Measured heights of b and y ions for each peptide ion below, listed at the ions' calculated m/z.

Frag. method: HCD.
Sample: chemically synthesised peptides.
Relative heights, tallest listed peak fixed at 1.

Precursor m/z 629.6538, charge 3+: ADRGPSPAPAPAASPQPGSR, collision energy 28
175.12 / 0.04 = y1
187.07 / 0.02 = b2
321.17 / 0.11 = y6²⁺
341.17 / 0.06 = b7²⁺
364.69 / 0.03 = y7²⁺
376.69 / 0.17 = b8²⁺
400.19 / 0.02 = b4
400.21 / 0.02 = y8²⁺
416.23 / 0.13 = y4
425.21 / 0.36 = b9²⁺
460.73 / 0.28 = b10²⁺
484.25 / 1.00 = y10²⁺
509.26 / 0.12 = b11²⁺
544.28 / 0.04 = y5
544.78 / 0.15 = b12²⁺
568.30 / 0.19 = y12²⁺
580.30 / 0.12 = b13²⁺
584.28 / 0.06 = b6
623.81 / 0.07 = b14²⁺
641.34 / 0.45 = y6
672.34 / 0.02 = b15²⁺
681.33 / 0.03 = b7
728.37 / 0.30 = y7
736.37 / 0.02 = b16²⁺
752.37 / 0.57 = b8
799.41 / 0.24 = y8
849.42 / 0.03 = b9
870.44 / 0.10 = y9
920.46 / 0.66 = b10
967.50 / 0.53 = y10
1038.53 / 0.06 = y11
1135.59 / 0.04 = y12
1246.62 / 0.04 = b14

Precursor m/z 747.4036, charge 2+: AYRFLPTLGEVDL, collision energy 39
132.10 / 0.47 = y1
235.11 / 0.14 = b2
247.13 / 0.90 = y2
346.20 / 0.08 = y3
374.71 / 0.12 = b6²⁺
391.21 / 0.90 = b3
425.23 / 0.09 = b7²⁺
475.24 / 0.01 = y4
481.78 / 0.03 = b8²⁺
510.29 / 0.35 = b9²⁺
538.28 / 0.53 = b4
574.81 / 0.01 = b10²⁺
645.35 / 0.01 = y6
651.36 / 0.90 = b5
748.41 / 0.05 = b6
843.45 / 0.03 = y8
849.46 / 0.57 = b7
962.55 / 0.18 = b8
1019.57 / 0.54 = b9
1103.60 / 0.02 = y10
1148.61 / 1.00 = b10
1259.70 / 0.01 = y11
1362.71 / 0.11 = b12

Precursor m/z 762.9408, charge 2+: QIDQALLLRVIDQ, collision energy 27
147.08 / 0.43 = y1
242.15 / 0.46 = b2
262.10 / 0.98 = y2
357.18 / 0.28 = b3
375.19 / 0.15 = y3
474.26 / 0.13 = y4
485.24 / 0.12 = b4
526.32 / 0.15 = b9²⁺
556.27 / 0.26 = b5
575.85 / 0.38 = b10²⁺
630.36 / 0.82 = y5
632.39 / 0.07 = b11²⁺
669.36 / 0.21 = b6
689.91 / 0.16 = b12²⁺
743.44 / 0.85 = y6
782.44 / 0.14 = b7
856.53 / 1.00 = y7
895.52 / 0.08 = b8
969.61 / 0.93 = y8
1040.65 / 0.54 = y9
1051.63 / 0.15 = b9
1150.69 / 0.20 = b10
1168.70 / 0.23 = y10
1263.78 / 0.44 = b11
1283.73 / 0.94 = y11
1378.81 / 0.17 = b12
1396.82 / 0.05 = y12

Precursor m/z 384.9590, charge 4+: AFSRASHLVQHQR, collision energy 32
175.12 / 0.32 = y1
219.11 / 0.05 = b2
220.62 / 0.12 = y3²⁺
231.63 / 0.01 = b4²⁺
284.65 / 0.03 = y4²⁺
303.18 / 0.35 = y2
306.51 / 0.04 = y7³⁺
334.19 / 0.12 = y5²⁺
359.20 / 0.01 = y9³⁺
379.19 / 0.13 = b7²⁺
390.73 / 0.13 = y6²⁺
411.23 / 0.01 = y10³⁺
412.22 / 0.08 = b11³⁺
435.73 / 0.10 = b8²⁺
440.24 / 0.87 = y3
440.24 / 0.87 = y11³⁺
459.26 / 0.04 = y7²⁺
462.25 / 0.05 = b4
485.27 / 0.02 = b9²⁺
489.26 / 0.28 = y12³⁺
502.77 / 0.03 = y8²⁺
538.29 / 0.04 = y9²⁺
568.30 / 1.00 = y4
620.32 / 0.08 = b6
659.86 / 0.02 = y11²⁺
667.36 / 0.79 = y5
757.37 / 0.16 = b7
780.45 / 0.20 = y6
969.53 / 0.01 = b9

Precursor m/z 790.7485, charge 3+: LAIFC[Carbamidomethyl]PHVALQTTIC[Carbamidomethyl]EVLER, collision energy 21
175.12 / 0.10 = y1
185.13 / 0.37 = b2
298.21 / 0.31 = b3
304.16 / 0.11 = y2
403.20 / 0.13 = y6²⁺
560.79 / 0.11 = y9²⁺
605.31 / 0.11 = b5
624.82 / 0.15 = y10²⁺
625.84 / 0.37 = b11²⁺
645.36 / 0.19 = y5
676.36 / 0.21 = b12²⁺
726.89 / 0.18 = b13²⁺
805.39 / 0.93 = y6
883.47 / 0.38 = y15²⁺
918.47 / 0.44 = y7
938.49 / 0.14 = b8
963.48 / 0.31 = y16²⁺
977.50 / 0.12 = b17²⁺
1019.52 / 0.29 = y8
1037.02 / 1.00 = y17²⁺
1093.56 / 0.61 = y18²⁺
1120.57 / 0.33 = y9
1122.61 / 0.18 = b10
1129.08 / 0.21 = y19²⁺

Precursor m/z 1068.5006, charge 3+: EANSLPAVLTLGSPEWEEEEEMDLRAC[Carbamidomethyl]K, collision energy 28
147.11 / 0.18 = y1
201.09 / 0.34 = b2
307.14 / 0.10 = y2
315.13 / 0.44 = b3
378.18 / 0.20 = y3
402.16 / 0.60 = b4
515.25 / 0.49 = b5
534.28 / 0.26 = y4
647.37 / 1.00 = y5
762.39 / 0.22 = y6
893.43 / 0.27 = y7
975.91 / 0.58 = y15²⁺
1019.43 / 0.26 = y16²⁺
1022.48 / 0.21 = y8
1047.94 / 0.21 = y17²⁺
1104.48 / 0.19 = y18²⁺
1151.52 / 0.40 = y9
1155.01 / 0.35 = y19²⁺
1211.55 / 0.37 = y20²⁺
1280.56 / 0.32 = y10
1296.60 / 0.12 = y22²⁺
1345.13 / 0.81 = y23²⁺
1409.60 / 0.28 = y11
1538.65 / 0.31 = y12
1950.82 / 0.31 = y15